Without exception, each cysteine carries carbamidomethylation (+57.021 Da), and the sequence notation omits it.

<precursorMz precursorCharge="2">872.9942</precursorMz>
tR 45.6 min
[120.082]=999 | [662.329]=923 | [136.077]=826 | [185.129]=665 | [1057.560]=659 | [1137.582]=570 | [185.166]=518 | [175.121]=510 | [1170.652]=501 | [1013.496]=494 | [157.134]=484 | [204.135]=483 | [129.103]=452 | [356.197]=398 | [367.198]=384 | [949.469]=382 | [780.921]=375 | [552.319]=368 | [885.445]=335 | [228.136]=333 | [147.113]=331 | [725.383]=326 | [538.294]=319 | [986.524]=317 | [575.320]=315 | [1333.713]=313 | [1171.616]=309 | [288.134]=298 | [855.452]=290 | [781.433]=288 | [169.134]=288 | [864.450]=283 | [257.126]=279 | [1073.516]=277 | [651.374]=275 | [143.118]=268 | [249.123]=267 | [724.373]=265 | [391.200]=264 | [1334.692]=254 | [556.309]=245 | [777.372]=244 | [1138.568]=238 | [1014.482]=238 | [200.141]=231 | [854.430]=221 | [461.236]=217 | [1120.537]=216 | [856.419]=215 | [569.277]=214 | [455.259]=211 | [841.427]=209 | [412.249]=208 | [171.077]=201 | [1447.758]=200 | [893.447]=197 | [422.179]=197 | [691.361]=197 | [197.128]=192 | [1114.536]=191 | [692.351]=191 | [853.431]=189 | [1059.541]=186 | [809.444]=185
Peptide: AILNYIASK[+14.0157]YNLYGK
Certainty: fair, 80%
Peak annotations: {"y1-H2O": 129.103, "imm Y": 136.077, "y1": 147.113, "a2": 157.134, "b2": 185.129, "y2": 204.135, "y3": 367.198, "internal LNY": 391.200, "b4": 412.249, "b5": 575.320, "y12^2": 724.373, "y13^2": 780.921, "y8": 986.524, "y9": 1057.560, "y10": 1170.652, "y11": 1333.713, "y12": 1447.758}

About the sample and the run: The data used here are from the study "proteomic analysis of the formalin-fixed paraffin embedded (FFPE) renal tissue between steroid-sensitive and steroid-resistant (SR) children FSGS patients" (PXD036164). The sample was prepared from Homo sapiens. Experimental condition: material: kidney biopsy, formalin-fixed paraffin-embedded; clinical group: focal segmental glomerulosclerosis (children). The digesting enzyme was trypsin. Instrument: Q Exactive HF; fragmentation: HCD.